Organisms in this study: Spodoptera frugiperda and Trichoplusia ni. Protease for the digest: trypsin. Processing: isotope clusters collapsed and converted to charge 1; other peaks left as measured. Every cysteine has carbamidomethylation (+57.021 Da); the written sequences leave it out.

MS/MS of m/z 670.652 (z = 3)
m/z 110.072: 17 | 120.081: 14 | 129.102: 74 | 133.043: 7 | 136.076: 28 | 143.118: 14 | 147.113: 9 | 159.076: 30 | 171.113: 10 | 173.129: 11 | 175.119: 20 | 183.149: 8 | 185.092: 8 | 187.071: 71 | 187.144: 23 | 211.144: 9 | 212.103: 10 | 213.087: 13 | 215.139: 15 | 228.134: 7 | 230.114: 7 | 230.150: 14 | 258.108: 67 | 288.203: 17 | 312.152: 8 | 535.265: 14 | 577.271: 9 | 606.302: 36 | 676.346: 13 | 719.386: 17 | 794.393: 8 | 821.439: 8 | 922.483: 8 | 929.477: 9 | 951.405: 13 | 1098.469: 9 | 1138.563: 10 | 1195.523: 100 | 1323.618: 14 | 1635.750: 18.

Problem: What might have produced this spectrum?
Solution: DAAVQTTKPFCDVCEIR
How sure: 99%

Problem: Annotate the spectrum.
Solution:
m/z 175.119: y1
m/z 288.203: y2
m/z 577.271: y4
m/z 676.346: y5
m/z 951.405: y7
m/z 1098.469: y8
m/z 1195.523: y9
m/z 1323.618: y10
m/z 187.071: b2
m/z 258.108: b3
m/z 1635.750: y13-H2O
m/z 159.076: a2
m/z 230.114: a3
m/z 143.118: AV-CO internal
m/z 171.113: AV internal
m/z 228.134: VQ internal
m/z 230.150: TK internal
m/z 120.081: imm F
m/z 133.043: imm C(cam)

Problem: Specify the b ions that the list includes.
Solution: b2 and b3.

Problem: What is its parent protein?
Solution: Serine/arginine repetitive matrix protein 1 (LOC118267634, A0A9R0D2F6, Spodoptera frugiperda), residues 553 to 569; the same sequence is also encoded elsewhere (other genes: 1).

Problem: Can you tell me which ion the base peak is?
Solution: m/z 1195.523, ion y9, the last 9 residues (PFCDVCEIR), charge 1+.

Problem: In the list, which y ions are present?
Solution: y1, y2, y4, y5, y7, y8, y9 and y10.